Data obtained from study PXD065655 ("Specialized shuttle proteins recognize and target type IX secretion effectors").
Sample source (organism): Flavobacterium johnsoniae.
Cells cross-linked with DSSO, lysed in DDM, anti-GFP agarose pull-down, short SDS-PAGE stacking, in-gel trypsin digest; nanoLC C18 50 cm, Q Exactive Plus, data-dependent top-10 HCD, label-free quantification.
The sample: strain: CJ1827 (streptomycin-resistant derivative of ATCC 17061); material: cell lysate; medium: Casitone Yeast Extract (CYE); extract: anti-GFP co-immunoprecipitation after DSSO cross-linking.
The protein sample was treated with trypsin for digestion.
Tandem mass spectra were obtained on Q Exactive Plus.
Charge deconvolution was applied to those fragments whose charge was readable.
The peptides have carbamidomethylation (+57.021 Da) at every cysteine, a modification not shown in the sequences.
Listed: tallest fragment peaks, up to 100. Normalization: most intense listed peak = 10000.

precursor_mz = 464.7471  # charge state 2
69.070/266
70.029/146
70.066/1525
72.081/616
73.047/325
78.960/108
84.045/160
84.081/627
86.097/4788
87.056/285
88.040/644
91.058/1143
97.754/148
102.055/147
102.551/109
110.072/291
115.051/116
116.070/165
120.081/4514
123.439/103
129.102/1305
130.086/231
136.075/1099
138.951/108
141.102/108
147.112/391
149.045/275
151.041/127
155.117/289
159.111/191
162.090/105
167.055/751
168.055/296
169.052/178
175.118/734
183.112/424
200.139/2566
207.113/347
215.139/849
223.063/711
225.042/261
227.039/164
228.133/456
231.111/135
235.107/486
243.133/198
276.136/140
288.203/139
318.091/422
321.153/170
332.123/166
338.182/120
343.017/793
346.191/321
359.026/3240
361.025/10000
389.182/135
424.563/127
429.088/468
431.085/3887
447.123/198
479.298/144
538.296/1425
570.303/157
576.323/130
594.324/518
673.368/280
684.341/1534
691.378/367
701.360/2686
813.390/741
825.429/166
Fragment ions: y1 +R 175.118; y2 +Y 338.182; y4 +SL 538.296; y5 +Y 701.360; b2 +NL 228.133; y2-NH3 321.153; a1 87.056; a2 200.139; imm L/I 86.097; imm Y 136.075
Best hit: NLYSLYR (0.95)
Calculated monoisotopic mass: 927.4814 Da | Precursor error: -1.9 ppm | Matched intensity: 25% | Backbone bonds with an ion: 4 of 6 | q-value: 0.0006 | Precursor neutral mass: 927.480 Da